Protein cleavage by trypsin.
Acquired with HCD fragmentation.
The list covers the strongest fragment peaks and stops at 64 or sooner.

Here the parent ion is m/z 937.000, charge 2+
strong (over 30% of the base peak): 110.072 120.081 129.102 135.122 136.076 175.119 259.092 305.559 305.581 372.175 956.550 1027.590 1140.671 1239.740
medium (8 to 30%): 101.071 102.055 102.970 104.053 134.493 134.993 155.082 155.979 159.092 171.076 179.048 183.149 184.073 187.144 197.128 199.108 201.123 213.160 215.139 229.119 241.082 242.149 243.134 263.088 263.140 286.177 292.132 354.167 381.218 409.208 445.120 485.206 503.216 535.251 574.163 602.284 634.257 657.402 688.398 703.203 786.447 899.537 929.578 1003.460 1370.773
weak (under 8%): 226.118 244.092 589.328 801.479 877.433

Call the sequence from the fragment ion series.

The precursor appears at m/z 937.000 with charge 2+; its neutral mass is 1871.985 Da.

The y series goes from the C-terminus, and its starting value is water plus a proton (19.018):
y1 175.119: +156.101 = R
y? 657.402: +482.283 = a gap that this step does not resolve
y? 786.447: +129.045 = E
y? 899.537: +113.090 = L/I
y? 956.550: +57.013 = G
y? 1027.590: +71.040 = A
y? 1140.671: +113.081 = L/I
y? 1239.740: +99.069 = V
y? 1370.773: +131.033 = M
Step from the final y ion to the whole peptide (MH+): 502.22 = a gap that this step does not resolve

The b series goes from the N-terminus, and its starting value is a proton (1.007):
b2 259.092: +258.085 = perhaps E + E
b3 372.175: +113.083 = L/I
b4 503.216: +131.041 = M
b5 634.257: +131.041 = M

Putting the steps together: <gap 258.085>LMMVLAGLE<gap 482.283>R. This is not a full sequence. L stands for leucine or isoleucine, which have the same mass.

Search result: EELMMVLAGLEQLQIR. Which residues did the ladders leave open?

- EE: calculated 258.085, observed 258.085
- QLQI: calculated 482.285, observed 482.283
The whole peptide comes to 1871.985 Da, against 1871.985 measured.

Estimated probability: 99%
Assignments:
| m/z | ion |
|---|---|
| 175.12 | y_1 |
| 657.40 | y_5 |
| 786.45 | y_6 |
| 899.54 | y_7 |
| 956.55 | y_8 |
| 1027.59 | y_9 |
| 1140.67 | y_10 |
| 1239.74 | y_11 |
| 1370.77 | y_12 |
| 259.09 | b_2 |
| 372.18 | b_3 |
| 503.22 | b_4 |
| 634.26 | b_5 |
| 241.08 | b_2-H2O |
| 354.17 | b_3-H2O |
| 485.21 | b_4-H2O |
| 102.06 | a_1 |
| 213.16 | internal VL |
| 215.14 | internal EL-CO |
| 242.15 | internal QL |
| 243.13 | internal EL |
| 263.09 | internal MM |
| 101.07 | Q immonium |
| 104.05 | M immonium |